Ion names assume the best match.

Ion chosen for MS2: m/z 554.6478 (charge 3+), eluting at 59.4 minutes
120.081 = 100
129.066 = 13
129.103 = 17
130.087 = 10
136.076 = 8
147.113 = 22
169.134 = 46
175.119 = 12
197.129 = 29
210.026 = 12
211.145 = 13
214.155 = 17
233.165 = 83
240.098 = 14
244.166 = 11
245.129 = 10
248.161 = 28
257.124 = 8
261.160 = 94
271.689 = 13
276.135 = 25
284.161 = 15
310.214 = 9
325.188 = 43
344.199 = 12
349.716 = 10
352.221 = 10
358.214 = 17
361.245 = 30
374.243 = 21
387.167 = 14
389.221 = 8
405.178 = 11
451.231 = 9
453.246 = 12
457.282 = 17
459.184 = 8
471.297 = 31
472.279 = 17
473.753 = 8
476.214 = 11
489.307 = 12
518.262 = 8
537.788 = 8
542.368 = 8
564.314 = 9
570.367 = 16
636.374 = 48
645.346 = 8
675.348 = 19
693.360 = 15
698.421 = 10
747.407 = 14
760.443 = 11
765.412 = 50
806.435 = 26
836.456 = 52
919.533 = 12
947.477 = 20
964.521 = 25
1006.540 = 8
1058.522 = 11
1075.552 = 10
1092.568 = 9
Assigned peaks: {"120.08": "imm(F)", "261.16": "b2", "233.17": "a2", "836.46": "y7", "765.41": "y6", "636.37": "y5", "169.13": "internal-PV-CO", "325.19": "internal-PVQ", "471.30": "b4", "361.25": "y3", "197.13": "internal-PV", "248.16": "y2", "276.14": "internal-FQ", "964.52": "y8", "147.11": "y1", "374.24": "b3", "947.48": "y8-NH3", "472.28": "y4-NH3", "129.10": "y1-H2O", "570.37": "b5", "387.17": "internal-EFQ-H2O", "747.41": "y6-H2O", "211.15": "internal-LP", "453.25": "internal-PVQQ", "489.31": "y4", "405.18": "internal-EFQ", "476.21": "internal-QAEF", "698.42": "b6", "1075.55": "y9-NH3", "130.09": "y1-NH3", "310.21": "internal-LPV", "1092.57": "y9", "542.37": "a5", "518.26": "internal-EFQL", "389.22": "internal-FQL", "473.75": "y8-H2O²⁺", "537.79": "y9-H2O²⁺", "257.12": "internal-QQ"}
Leading candidate: FLLPVQQAEFQLTK
How sure: very high, 99%
Also possible: none in contention
PTMs: none
Calculated mass: 1660.9188 Da
Mass error: +1.6 ppm
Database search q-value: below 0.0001
Measured neutral mass: 1660.922 Da
Order not shown by the fragments: F1-L2

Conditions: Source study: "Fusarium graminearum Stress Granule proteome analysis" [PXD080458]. The sample was taken from Fusarium graminearum. The study characterises heat shock-induced stress granule-like structures in the wheat pathogen Fusarium graminearum, using purification followed by RNA-seq and proteomics. Proteins in the stress granule-enriched fraction were compared with whole-cell lysate under heat shock to find putative stress granule components, such as the mRNA export factor FgYra1. The sample: extract: stress granule-enriched fraction. Digestion enzyme: trypsin. Mass spectrometer used: Q Exactive.